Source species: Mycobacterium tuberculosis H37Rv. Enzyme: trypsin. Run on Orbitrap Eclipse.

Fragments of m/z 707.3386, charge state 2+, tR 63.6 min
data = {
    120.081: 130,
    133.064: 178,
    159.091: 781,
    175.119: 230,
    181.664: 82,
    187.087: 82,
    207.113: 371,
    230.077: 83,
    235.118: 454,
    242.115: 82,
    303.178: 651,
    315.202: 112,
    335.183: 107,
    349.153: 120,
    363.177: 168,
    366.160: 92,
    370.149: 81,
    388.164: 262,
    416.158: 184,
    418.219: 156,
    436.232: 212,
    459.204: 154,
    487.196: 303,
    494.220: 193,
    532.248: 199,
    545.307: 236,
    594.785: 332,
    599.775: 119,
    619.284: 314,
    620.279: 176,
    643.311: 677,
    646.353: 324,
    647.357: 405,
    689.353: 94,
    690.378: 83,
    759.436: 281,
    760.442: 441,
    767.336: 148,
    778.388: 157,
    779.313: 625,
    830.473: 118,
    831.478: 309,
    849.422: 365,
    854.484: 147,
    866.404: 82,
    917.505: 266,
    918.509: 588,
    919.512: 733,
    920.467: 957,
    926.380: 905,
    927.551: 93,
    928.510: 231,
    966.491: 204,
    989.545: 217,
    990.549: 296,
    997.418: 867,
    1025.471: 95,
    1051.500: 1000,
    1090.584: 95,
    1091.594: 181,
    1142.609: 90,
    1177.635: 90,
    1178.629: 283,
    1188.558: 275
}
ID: GAPHMAANLDFNR, probability 99%
Modified residues: none; Chemical formula: C60H92N20O18S; Precursor mass error: +0.5 ppm; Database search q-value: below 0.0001; Protein: Possible dioxygenase (Rv3161c, O53311); Species: Mycobacterium tuberculosis; Measured neutral mass: 1412.663 Da
Assigned peaks: 1051.500: y9, 920.467: y8, 643.311: y11²⁺, 849.422: y7, 594.785: y10²⁺, 1188.558: y10, 388.164: internal-MAAN, 175.119: y1, 436.232: y3, 494.220: b5, 620.279: b12²⁺, 363.177: b4, 778.388: y6, 418.219: y3-H2O, 120.081: immonium F, 335.183: a4, 366.160: internal-PHM
Further peaks fit a co-eluting peptide: DGGWAFC(cam)SGGDQR/2 at m/z 706.79, with 230.077: b3, 303.178: y2, 416.158: b4, 487.196: b5, 532.248: y5, 619.284: y6, 779.313: y7, 926.380: y8, 997.418: y9